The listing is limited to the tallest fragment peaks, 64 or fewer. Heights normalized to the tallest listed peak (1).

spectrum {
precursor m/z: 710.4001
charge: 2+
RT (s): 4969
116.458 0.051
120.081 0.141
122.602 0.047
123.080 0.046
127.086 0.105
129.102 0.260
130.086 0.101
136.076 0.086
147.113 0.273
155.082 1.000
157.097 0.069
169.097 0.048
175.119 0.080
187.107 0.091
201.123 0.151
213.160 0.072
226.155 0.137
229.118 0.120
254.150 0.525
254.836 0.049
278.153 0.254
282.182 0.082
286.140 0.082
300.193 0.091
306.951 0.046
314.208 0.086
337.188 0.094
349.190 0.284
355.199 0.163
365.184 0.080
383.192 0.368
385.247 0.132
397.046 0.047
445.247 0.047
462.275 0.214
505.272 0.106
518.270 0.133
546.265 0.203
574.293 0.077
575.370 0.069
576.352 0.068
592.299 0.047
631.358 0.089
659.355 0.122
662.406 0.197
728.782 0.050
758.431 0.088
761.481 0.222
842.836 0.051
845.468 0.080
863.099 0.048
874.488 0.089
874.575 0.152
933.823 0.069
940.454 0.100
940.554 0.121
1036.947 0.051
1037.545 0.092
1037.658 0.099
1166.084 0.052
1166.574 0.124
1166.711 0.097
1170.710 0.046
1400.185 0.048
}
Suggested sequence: PGVEYLVSIIAMK
Confidence in the match: 99%
Formula: C66H110N14O18S
Monoisotopic mass: 1418.7843 Da
Explained intensity: 59%
Backbone bonds with an ion: 7 of 12
Organism: Homo sapiens
Precursor neutral mass: 1418.786 Da
Order not shown by the fragments: P1-G2, Y5-I9
Annotation: a2 = 127.086, y1-H2O = 129.102, y1-NH3 = 130.086, immonium Y = 136.076, y1 = 147.113, b2 = 155.082, internal GV = 157.097, internal VS-H2O = 169.097, internal VS = 187.107, internal SI = 201.123, internal LV = 213.160, a3 = 226.155, internal VE = 229.118, b3 = 254.150, y2 = 278.153, internal LVS-H2O = 282.182, internal GVE = 286.140, internal LVS = 300.193, internal SII = 314.208, y3 = 349.190, a4 = 355.199, b4-H2O = 365.184, b4 = 383.192, internal SIIA = 385.247, y4-NH3 = 445.247, y4 = 462.275

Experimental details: Origin (species): Homo sapiens. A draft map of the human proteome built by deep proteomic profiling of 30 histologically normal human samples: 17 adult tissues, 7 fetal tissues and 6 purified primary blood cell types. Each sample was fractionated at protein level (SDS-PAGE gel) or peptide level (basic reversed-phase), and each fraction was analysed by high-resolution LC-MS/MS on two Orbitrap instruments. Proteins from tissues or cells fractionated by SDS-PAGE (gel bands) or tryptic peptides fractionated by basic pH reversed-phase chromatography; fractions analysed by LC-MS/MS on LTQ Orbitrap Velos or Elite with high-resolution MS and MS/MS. Experimental condition: clinical group: histologically normal; time: adult; material: colon; extract: SDS-PAGE gel protein fractionation; method: gel fractionation, LTQ Orbitrap Elite; fraction: 06. For these spectra the fragmentation method was HCD.